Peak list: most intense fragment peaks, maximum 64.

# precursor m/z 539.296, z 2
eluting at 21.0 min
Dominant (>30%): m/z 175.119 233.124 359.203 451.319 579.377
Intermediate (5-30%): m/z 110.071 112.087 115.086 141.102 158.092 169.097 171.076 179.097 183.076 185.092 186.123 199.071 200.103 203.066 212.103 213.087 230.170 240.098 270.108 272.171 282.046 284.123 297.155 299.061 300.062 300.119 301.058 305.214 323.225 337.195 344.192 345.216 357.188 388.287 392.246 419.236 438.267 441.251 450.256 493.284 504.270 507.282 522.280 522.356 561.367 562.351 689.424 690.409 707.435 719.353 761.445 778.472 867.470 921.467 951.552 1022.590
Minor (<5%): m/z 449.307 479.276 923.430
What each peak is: 203.066 b2, 284.123 DPA internal, 297.155 PAQ internal, 300.119 b3, 305.214 tag ion, 438.267 y5^2, 451.319 y1, 561.367 y2-18, 562.351 y2-17, 579.377 y2, 689.424 y3-18, 690.409 y3-17, 707.435 y3, 761.445 y4-17, 778.472 y4
Peptide call: SDPAQQK(+304.21) - 99%
PTMs: a TMTpro tag on K7
Elemental formula: C39[13C]7H77N11[15N]2O16
Calculated mass: 1076.5787 Da
Explained intensity: 37%
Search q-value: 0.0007
Protein: AN1-type zinc finger protein 2B (Zfand2b, Q91X58)
Location: 86-92
Taxon: Mus musculus
Precursor neutral mass: 1076.577 Da
Order not shown by the fragments: S1-D2

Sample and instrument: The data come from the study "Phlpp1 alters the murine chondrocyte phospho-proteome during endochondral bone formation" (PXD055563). The sample under study is from Mus musculus. Sample details: material: chondrocytes; extract: total protein (unenriched); fraction: 09. Cleavage enzyme: trypsin. MS used: Orbitrap Fusion Lumos.